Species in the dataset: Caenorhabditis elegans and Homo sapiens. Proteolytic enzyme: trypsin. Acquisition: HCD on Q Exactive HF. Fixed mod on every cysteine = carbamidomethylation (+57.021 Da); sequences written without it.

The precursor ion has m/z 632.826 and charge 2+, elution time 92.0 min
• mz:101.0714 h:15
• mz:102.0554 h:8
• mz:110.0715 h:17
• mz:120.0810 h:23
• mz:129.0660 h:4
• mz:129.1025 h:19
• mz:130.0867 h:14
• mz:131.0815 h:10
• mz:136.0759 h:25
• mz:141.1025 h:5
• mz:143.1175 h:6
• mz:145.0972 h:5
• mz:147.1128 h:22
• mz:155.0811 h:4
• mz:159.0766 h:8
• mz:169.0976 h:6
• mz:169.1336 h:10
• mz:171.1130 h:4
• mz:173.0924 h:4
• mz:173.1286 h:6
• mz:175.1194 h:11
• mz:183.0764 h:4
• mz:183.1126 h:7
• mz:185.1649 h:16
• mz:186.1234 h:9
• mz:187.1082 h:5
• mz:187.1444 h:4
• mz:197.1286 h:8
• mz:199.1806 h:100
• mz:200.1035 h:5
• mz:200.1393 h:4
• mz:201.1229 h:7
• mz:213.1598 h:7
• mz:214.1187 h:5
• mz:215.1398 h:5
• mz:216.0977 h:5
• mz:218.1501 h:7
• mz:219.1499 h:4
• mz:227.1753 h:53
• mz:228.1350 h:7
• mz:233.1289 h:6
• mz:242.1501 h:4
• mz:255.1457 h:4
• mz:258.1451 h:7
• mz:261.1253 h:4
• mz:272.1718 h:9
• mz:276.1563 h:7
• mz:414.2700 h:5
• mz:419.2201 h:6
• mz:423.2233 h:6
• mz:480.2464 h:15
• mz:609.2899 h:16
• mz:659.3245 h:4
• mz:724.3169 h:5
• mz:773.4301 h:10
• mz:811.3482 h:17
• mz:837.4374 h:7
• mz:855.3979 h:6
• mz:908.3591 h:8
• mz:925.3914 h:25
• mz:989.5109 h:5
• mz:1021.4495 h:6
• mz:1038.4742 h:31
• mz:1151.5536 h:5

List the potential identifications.
LLLNSDEGFEK
Match probability: 99%

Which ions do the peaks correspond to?
immonium E = 102.06 | immonium F = 120.08 | y1-H2O = 129.10 | y1-NH3 = 130.09 | y1 = 147.11 | a2 = 199.18 | internal LN-CO = 200.14 | b2 = 227.18 | internal LN = 228.14 | y2-H2O = 258.15 | y2 = 276.16 | y3 = 423.22 | y4 = 480.25 | y5 = 609.29 | y6 = 724.32 | y7 = 811.35 | y8-NH3 = 908.36 | y8 = 925.39 | y9-NH3 = 1021.45 | y9 = 1038.47 | y10 = 1151.55

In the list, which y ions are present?
y1, y2, y3, y4, y5, y6, y7, y8, y9 and y10.

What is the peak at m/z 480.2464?
Peak m/z 480.2464 -> y4: the last 4 residues (GFEK), charge 1+.

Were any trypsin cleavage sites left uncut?
The peptide contains none.

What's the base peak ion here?
m/z 199.1806 is due to a2, that is, the first 2 residues (LL), charge 1+, minus CO.